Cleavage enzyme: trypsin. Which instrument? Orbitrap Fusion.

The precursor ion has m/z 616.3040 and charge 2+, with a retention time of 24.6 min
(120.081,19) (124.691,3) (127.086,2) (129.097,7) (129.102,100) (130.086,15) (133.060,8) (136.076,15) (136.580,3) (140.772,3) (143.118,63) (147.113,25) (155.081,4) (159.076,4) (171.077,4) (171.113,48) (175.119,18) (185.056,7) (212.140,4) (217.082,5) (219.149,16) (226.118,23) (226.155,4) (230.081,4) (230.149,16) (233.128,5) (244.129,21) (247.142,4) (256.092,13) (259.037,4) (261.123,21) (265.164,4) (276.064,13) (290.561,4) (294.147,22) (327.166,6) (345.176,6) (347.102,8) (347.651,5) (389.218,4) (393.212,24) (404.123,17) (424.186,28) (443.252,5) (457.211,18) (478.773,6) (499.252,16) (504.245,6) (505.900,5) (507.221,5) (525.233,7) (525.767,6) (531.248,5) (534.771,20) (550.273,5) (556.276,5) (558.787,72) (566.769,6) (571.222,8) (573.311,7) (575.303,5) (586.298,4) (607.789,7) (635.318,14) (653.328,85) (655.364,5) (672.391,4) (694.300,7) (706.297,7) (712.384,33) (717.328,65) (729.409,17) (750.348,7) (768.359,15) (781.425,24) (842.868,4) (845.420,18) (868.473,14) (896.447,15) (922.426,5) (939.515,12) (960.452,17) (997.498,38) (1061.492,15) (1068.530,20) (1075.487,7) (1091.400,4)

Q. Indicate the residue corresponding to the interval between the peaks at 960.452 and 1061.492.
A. Measured gap 101.040 versus residue mass 101.048: a match to threonine (T).

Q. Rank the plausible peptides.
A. {"VATDKPYYM(ox)K": 0.99}

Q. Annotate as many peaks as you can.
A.
* 129.102 = y(1)-H2O
* 653.328 = y(5)-CH4SO
* 717.328 = y(5)
* 143.118 = a(2)
* 171.113 = b(2)
* 997.498 = y(8)-CH4SO
* 424.186 = int. PYY
* 147.113 = y(1)
* 393.212 = y(3)-CH4SO
* 781.425 = y(6)-CH4SO
* 294.147 = y(2)
* 1068.530 = y(9)-CH4SO
* 534.771 = y(9)-CH4SO++
* 845.420 = y(6)
* 457.211 = y(3)
* 960.452 = y(7)
* 499.252 = y(8)-CH4SO++
* 230.149 = y(2)-CH4SO
* 896.447 = y(7)-CH4SO
* 1061.492 = y(8)
* 130.086 = y(1)-NH3
* 136.076 = Imm-Y
* 571.222 = int. PYYM(ox)
* 607.789 = precursor-NH3++
* 504.245 = int. DKPY
* 327.166 = int. TDK-H2O
* 566.769 = y(9)++
* 345.176 = int. TDK
* 556.276 = y(4)-CH4SO
* 531.248 = y(8)++
* 389.218 = int. KPY